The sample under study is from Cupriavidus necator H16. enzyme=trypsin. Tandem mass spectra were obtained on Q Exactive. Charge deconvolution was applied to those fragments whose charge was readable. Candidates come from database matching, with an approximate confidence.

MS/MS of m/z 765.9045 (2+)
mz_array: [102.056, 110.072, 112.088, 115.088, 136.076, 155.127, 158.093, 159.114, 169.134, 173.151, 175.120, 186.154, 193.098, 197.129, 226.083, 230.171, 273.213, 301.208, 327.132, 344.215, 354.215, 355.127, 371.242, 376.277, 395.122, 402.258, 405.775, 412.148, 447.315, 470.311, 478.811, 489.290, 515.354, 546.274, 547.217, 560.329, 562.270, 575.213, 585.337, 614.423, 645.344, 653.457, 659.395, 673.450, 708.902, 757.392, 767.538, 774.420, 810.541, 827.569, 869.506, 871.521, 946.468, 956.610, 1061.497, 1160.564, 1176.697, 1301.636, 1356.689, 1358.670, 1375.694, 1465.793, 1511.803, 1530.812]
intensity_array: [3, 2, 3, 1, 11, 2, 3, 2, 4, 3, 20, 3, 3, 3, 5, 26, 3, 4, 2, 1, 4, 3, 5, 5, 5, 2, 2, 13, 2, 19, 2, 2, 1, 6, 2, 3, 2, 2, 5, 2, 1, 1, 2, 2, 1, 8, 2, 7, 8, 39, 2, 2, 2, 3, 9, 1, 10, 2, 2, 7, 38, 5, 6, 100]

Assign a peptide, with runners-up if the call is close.
#1 (tmt)-ATSAVDGDDVPVR	0.99

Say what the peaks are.
| m/z | ion |
|---|---|
| 230.171 | intact tag |
| 175.120 | y(1) |
| 470.311 | y(4) |
| 1061.497 | b(9) |
| 757.392 | y(7) |
| 774.420 | b(6) |
| 371.242 | y(3) |
| 585.337 | y(5) |
| 301.208 | b(1) |
| 354.215 | y(3)-NH3 |
| 560.329 | b(4) |
| 273.213 | a(1) |
| 112.088 | immonium R-NH3 |
| 158.093 | y(1)-NH3 |
| 946.468 | b(8) |
| 489.290 | b(3) |
| 659.395 | b(5) |
| 1356.689 | b(12) |
| 402.258 | b(2) |
| 1160.564 | b(10) |

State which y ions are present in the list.
y1, y3, y4, y5 and y7.

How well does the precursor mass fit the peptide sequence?
That is an error of +3.7 ppm, since the calculated m/z is 765.9017.

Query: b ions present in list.
b1, b2, b3, b4, b5, b6, b8, b9, b10 and b12.